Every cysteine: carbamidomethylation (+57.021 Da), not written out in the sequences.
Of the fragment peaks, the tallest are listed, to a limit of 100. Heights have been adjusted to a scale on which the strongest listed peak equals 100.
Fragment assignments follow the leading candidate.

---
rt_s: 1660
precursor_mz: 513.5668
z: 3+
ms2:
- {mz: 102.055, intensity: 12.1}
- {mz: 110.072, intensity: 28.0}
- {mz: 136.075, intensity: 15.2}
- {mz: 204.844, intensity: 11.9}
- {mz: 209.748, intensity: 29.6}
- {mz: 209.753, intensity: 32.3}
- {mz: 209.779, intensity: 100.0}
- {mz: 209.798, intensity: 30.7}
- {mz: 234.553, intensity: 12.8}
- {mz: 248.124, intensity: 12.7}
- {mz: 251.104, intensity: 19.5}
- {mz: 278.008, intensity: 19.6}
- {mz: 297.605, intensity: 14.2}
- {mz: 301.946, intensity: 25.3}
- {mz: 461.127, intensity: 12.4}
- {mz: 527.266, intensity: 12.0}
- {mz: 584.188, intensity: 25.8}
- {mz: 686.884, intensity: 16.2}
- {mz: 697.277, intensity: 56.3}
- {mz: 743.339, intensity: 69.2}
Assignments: y4 527.266, y6 +SE 743.339, b5 584.188, b6 +L 697.277, imm. E 102.055, imm. H 110.072
Interpretation: HDDSELVSESHQR - 90%
Modified residues: none | Molecular formula: C61H95N21O26 | Calculated monoisotopic mass: 1537.6757 Da | Mass error: +1.9 ppm | Observed mass: 1537.679 Da | Stretches of unproven order: H1-E5, S8-E9, S10-R13

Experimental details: Organism(s): Arabidopsis thaliana. Conditions of this sample: strain: Columbia-0; genotype: wild type. Digest: trypsin. The fragmentation method was HCD, and the measurements were made on Q Exactive HF.